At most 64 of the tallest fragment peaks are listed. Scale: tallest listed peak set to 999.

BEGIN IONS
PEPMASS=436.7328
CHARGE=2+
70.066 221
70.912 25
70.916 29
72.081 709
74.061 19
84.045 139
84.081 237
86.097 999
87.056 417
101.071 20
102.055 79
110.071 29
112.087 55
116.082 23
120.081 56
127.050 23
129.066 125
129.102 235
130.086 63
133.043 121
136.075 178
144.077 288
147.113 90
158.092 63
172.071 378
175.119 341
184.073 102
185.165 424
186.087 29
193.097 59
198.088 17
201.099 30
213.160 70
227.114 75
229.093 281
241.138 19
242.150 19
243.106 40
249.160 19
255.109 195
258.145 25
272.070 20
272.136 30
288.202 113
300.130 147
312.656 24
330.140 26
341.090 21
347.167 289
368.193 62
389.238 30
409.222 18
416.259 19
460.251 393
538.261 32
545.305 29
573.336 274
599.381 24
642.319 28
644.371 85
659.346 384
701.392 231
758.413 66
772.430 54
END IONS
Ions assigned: {"86.097": "Imm-L/I", "87.056": "a1", "101.071": "internal-GA-CO", "112.087": "Imm-R-NH3", "129.066": "internal-GA", "144.077": "a2", "158.092": "y1-NH3", "172.071": "b2", "175.119": "y1", "186.087": "internal-GGA", "201.099": "a3", "229.093": "b3", "242.150": "internal-GAL", "272.136": "y2-H2O", "300.130": "b4", "330.140": "y3-NH3", "347.167": "y3", "460.251": "y4", "573.336": "y5", "644.371": "y6", "701.392": "y7", "758.413": "y8"}
Top hit: (+57.02)-GGGALLGDR
Confidence: strong
Modified residues: carbamidomethylation on the N-terminus | Formula: C35H61N13O13 | Calculated monoisotopic mass: 871.4512 Da | Error: -0.2 ppm | Share of listed intensity explained: 52% | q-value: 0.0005 | Measured neutral mass: 871.451 Da

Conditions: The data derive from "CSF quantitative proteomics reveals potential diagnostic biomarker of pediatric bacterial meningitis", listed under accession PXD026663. Material from Homo sapiens was analysed. The protein sample was treated with trypsin for digestion. Acquired on Q Exactive. Multiply charged fragments may be listed at their singly charged m/z, since the data were charge-deconvoluted.